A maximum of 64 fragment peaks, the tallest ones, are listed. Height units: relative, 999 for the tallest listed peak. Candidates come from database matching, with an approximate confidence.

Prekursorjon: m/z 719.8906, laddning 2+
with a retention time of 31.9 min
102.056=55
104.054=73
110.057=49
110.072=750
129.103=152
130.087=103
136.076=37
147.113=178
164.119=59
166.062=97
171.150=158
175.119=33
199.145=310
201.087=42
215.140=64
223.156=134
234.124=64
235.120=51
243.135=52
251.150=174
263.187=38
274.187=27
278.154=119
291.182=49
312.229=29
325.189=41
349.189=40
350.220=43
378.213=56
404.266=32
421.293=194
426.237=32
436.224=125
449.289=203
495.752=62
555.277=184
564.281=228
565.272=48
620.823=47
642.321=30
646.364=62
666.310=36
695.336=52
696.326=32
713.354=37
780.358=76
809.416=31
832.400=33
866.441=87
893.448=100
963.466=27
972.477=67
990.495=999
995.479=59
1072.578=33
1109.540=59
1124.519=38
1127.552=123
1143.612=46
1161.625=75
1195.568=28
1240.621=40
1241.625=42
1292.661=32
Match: VVIHPLNTESAMK (confidence 99%)
Theoretical neutral mass: 1437.7650 Da
Precursor mass error: +1.2 ppm
Share of listed intensity explained: 80%
Backbone bonds with an ion: 11 of 12
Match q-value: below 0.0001
Source protein: Large ribosomal subunit protein uL23 N-terminal domain-containing protein (FUG_LOCUS477654, A0A2H3HCM2)
Residues: 70-82
Species: Gibberella zeae
Order not shown by the fragments: none
Labelled peaks:
y1: 147.11
y2: 278.15
y3: 349.19
y4: 436.22
y5: 565.27
y6: 666.31
y7: 780.36
y8: 893.45
y9: 990.50
y9++: 495.75
y10: 1127.55
y10++: 564.28
y11++: 620.82
b2: 199.15
b3: 312.23
b4: 449.29
b11: 1161.63
b12: 1292.66
y1-H2O: 129.10
y1-NH3: 130.09
y9-H2O: 972.48
y10-H2O: 1109.54
y10-H2O++: 555.28
b10-H2O: 1072.58
b11-H2O: 1143.61
a2: 171.15
a4: 421.29
internal-IH-CO: 223.16
internal-HP: 235.12
internal-IH: 251.15
internal-PLN: 325.19
internal-VIH: 350.22
internal-PLNT: 426.24
imm(E): 102.06
imm(M): 104.05
imm(H): 110.07

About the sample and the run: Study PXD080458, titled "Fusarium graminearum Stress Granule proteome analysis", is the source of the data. The material is from Fusarium graminearum. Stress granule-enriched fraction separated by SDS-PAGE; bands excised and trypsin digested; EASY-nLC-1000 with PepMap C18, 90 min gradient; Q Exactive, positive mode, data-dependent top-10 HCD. Conditions of this sample: extract: stress granule-enriched fraction. Peptides were produced with trypsin as the protease. These spectra were measured on Q Exactive.